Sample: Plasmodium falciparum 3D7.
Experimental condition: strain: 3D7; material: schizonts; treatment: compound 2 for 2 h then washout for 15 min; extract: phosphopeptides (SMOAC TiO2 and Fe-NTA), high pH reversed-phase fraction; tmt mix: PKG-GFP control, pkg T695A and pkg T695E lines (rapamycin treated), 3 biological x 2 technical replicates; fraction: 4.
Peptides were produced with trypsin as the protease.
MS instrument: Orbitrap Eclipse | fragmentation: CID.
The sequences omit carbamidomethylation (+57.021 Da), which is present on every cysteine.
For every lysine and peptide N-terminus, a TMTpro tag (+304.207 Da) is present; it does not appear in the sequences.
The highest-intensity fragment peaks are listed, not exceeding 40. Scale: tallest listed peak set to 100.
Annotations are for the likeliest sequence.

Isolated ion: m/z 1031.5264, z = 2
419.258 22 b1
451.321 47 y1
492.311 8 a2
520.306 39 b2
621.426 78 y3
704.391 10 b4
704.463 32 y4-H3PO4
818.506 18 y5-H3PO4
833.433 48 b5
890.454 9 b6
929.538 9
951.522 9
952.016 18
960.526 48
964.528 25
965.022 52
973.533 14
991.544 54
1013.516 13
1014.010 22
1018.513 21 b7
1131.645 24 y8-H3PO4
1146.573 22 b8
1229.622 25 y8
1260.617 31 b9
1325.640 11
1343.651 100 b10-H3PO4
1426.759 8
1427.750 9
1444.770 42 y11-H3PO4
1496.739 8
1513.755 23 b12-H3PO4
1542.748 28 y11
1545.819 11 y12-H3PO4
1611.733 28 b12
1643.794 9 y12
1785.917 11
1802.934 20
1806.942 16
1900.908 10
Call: NTPSEGQQNT(ph)GLK
Chance of being right: 99%
Elemental formula: C71[13C]14H143N20[15N]4O32P
Calculated monoisotopic mass: 2061.0389 Da
Mass error: -0.3 ppm
Share of listed intensity explained: 65%
Bond coverage: 10 of 12
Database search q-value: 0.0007
Neutral mass: 2061.038 Da
Order not fixed by the main ion series: P3-S4, G11-L12